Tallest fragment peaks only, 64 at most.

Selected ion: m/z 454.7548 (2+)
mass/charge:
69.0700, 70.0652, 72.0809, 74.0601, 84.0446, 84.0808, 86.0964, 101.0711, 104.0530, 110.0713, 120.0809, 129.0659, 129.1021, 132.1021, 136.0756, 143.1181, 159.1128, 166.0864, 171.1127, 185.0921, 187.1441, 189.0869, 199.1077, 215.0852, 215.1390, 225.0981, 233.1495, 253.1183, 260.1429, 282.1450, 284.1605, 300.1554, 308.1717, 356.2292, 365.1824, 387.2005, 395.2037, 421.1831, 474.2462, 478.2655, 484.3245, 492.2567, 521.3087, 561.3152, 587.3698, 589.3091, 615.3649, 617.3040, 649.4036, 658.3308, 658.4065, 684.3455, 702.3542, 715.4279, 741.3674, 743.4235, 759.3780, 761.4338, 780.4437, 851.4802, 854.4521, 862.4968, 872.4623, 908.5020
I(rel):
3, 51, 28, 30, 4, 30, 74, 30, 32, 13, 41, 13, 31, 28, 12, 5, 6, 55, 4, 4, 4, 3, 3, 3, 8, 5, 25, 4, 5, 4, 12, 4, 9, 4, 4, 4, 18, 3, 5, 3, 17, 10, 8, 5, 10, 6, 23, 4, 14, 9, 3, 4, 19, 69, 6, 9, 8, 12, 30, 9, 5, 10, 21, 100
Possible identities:
1. GAMKKGGIF [confident]
Modified residues: none | Formula: C41H69N11O10S | Monoisotopic mass: 907.4950 Da | Explained intensity: 50% | Backbone bonds with an ion: 5 of 8 | Source protein: BCL2/adenovirus E1B 19 kDa protein-interacting protein 3-like (BNIP3L, O60238) | Position in protein: 173-181 | Order not fixed by the main ion series: K5-I8
Labelled peaks: 908.50 prec, 86.10 imm(L/I), 715.43 a8, 166.09 y1, 120.08 imm(F), 104.05 imm(M), 84.08 imm(K-NH3), 101.07 a2, 780.44 y7, 649.40 y6, 129.07 b2, 851.48 y8, 743.42 b8, 521.31 y5, 356.23 internal KGGI
Further peaks fit a co-eluting peptide: VAHSPPSTL (2+), giving 132.10 y1, 171.11 b2, 233.15 y2, 308.17 b3, 395.20 b4, 492.26 b5, 589.31 b6

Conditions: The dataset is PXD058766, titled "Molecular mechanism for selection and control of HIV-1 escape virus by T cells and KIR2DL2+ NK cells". The study's record names Homo sapiens and Human immunodeficiency virus 1. Recorded for this sample: strain: CD4.221-C*12:02; material: B lymphoblastoid cells; treatment: HIV-1 NL4-3 PolV472A infection; genotype: virus Pol V472A mutant; time: 3 days post infection; extract: HLA class I peptides (W6/32 immunoprecipitation); fraction: even fraction pool. Digestion: none; peptides measured without protease treatment. The peptides were measured on Q Exactive HF.